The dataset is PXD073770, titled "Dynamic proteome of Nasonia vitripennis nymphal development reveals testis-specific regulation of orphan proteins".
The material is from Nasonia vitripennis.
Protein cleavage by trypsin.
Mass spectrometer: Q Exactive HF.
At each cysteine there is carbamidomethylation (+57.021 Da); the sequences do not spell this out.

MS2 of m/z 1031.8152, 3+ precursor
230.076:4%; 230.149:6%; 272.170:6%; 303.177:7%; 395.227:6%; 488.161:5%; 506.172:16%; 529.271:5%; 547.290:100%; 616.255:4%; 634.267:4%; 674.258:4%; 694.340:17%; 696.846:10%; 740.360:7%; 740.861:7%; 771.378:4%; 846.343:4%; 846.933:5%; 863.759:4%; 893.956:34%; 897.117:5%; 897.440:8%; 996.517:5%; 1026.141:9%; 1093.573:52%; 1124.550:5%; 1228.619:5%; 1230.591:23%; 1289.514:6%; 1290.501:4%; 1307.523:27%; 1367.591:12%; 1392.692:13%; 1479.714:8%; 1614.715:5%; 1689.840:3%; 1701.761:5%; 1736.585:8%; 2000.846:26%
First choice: DSSDTKPDGSSTEPPISPSDPPKNQPEQR
Chance of being right: 0.90
Formula: C127H201N37O53
Theoretical neutral mass: 3092.4170 Da
Bonds covered: 12 of 28
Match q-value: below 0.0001
Protein: AAA+ ATPase domain-containing protein (A0A7M7G7F1)
Protein positions: 767-795
Protein's organism: Nasonia vitripennis
Measured neutral mass: 3092.424 Da
Order taken from the database: D1-T5, P7-D8, G9-E13, P15-I16, P18-D20, P22-K23, N24-Q25, P26-E27, Q28-R29
Fragment matches: 303.177 -> y2, 529.271 -> y4, 771.378 -> y6, 996.517 -> y8, 1093.573 -> y9, 547.290 -> y9++, 1392.692 -> y12, 696.846 -> y12++, 1479.714 -> y13, 740.360 -> y13++, 1689.840 -> y15, 893.956 -> y16++, 1124.550 -> y21++, 1230.591 -> y23++, 506.172 -> b5, 634.267 -> b6, 846.343 -> b8, 1307.523 -> b13, 1614.715 -> b16, 1701.761 -> b17, 2000.846 -> b20, 488.161 -> b5-H2O, 616.255 -> b6-H2O, 1289.514 -> b13-H2O, 1290.501 -> b13-NH3, 1026.141 -> precursor-NH3+++, 230.149 -> int. TK, 395.227 -> int. PPIS, 740.861 -> y13++ isotope